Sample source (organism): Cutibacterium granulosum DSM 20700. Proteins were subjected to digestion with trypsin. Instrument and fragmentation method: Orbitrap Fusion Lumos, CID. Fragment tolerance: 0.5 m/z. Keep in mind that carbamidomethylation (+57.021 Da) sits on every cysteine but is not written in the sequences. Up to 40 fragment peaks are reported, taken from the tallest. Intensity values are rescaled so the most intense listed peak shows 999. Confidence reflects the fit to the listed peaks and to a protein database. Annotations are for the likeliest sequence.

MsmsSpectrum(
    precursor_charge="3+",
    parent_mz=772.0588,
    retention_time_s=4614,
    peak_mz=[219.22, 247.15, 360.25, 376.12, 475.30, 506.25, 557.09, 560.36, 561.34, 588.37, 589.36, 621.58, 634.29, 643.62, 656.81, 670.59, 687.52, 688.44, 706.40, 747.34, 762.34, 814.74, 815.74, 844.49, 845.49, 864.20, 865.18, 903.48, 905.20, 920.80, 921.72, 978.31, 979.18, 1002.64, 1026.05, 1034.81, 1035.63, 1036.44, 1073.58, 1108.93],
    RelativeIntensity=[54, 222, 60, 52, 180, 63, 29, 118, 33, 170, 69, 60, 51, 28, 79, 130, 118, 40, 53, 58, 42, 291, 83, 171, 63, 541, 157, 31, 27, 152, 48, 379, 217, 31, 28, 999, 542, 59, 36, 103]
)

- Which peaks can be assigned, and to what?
  506.25 is y4, 634.29 is y5 +Q, 747.34 is y6 +L, 844.49 is y7 +P, 621.58 is y10++ +EHM, 656.81 is y11++ +A, 706.40 is y12++ +V, 814.74 is y14++ +SE, 864.20 is y15++ +V, 920.80 is y16++ +I, 978.31 is y17++ +D, 1034.81 is y18++ +L, 247.15 is b2 +VF, 360.25 is b3 +L, 475.30 is b4 +D, 588.37 is b5 +I, 687.52 is b6 +V, 903.48 is b8 +SE, 1002.64 is b9 +V, 1073.58 is b10 +A, 670.59 is b12++ +EH, 905.20 is b16++, 219.22 is a2, 560.36 is a5, 589.36 is b5 M+1, 688.44 is b6 M+1, 845.49 is y7 M+1

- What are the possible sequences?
  VFLDIVSEVAEHMPLQMEAR, probability 0.99

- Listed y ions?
  y4, y5, y6, y7, y10, y11, y12, y14, y15, y16, y17 and y18.

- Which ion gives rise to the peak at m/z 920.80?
  The peak at m/z 920.80 is the ion y16++, which here means the last 16 residues (IVSEVAEHMPLQMEAR), charge 2+.